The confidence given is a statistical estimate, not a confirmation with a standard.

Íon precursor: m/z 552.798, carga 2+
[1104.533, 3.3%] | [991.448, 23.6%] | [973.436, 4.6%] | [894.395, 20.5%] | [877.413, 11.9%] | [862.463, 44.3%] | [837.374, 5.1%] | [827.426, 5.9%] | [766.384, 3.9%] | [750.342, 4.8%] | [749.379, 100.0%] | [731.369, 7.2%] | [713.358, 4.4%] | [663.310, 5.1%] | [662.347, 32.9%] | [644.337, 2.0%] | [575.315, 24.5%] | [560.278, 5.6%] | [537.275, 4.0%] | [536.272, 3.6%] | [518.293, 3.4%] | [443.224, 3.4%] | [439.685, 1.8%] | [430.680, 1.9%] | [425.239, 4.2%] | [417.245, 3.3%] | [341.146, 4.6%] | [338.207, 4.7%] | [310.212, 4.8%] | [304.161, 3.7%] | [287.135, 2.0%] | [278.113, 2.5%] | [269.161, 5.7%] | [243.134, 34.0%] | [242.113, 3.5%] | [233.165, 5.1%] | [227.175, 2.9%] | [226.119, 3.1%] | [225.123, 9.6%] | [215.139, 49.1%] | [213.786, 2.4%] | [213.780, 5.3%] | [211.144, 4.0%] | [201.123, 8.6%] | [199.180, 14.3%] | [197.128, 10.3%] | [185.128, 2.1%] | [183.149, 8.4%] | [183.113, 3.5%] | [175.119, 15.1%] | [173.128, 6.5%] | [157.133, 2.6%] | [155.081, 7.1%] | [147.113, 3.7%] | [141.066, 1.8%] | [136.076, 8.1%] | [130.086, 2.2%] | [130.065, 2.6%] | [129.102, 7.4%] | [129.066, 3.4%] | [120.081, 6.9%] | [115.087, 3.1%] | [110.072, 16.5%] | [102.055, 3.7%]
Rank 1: ELISSGTIER
Confidence: almost certain
Alternative assignments: none
Modified residues: none
Calculated monoisotopic mass: 1103.5823 Da
Explained intensity: 61%
Bond coverage: 8 of 9
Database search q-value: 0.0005
Neutral mass: 1103.581 Da
Order taken from the database: E1-L2
Peaks accounted for: 175.119 is y1; 304.161 is y2; 417.245 is y3; 518.293 is y4; 575.315 is y5; 662.347 is y6; 749.379 is y7; 862.463 is y8; 243.134 is b2; 287.135 is y2-NH3; 644.337 is y6-H2O; 731.369 is y7-H2O; 225.123 is b2-H2O; 338.207 is b3-H2O; 425.239 is b4-H2O; 102.055 is a1; 215.139 is a2; 173.128 is internal IS-CO; 183.113 is internal IS-H2O; 199.180 is internal LI-CO; 201.123 is internal IS; 227.175 is internal LI

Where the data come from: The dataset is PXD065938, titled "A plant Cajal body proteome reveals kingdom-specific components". Sample organism: Nicotiana benthamiana. Formaldehyde-fixed leaves; FANS then FAPS of CoilinA-GFP particles, ultracentrifugation; or TurboID biotin labelling with streptavidin enrichment. SDS-PAGE in-gel digestion, C18 StageTips; nanoLC-MS/MS on Exploris 480 (top20 HCD) or Q Exactive HF (top7). Recorded for this sample: material: leaf; extract: streptavidin-enriched biotinylated proteins; treatment: biotin labelling; method: Q Exactive HF, top7; pooled peak list. Digestion: trypsin. The software merged each recognised isotope cluster into one peak at charge 1.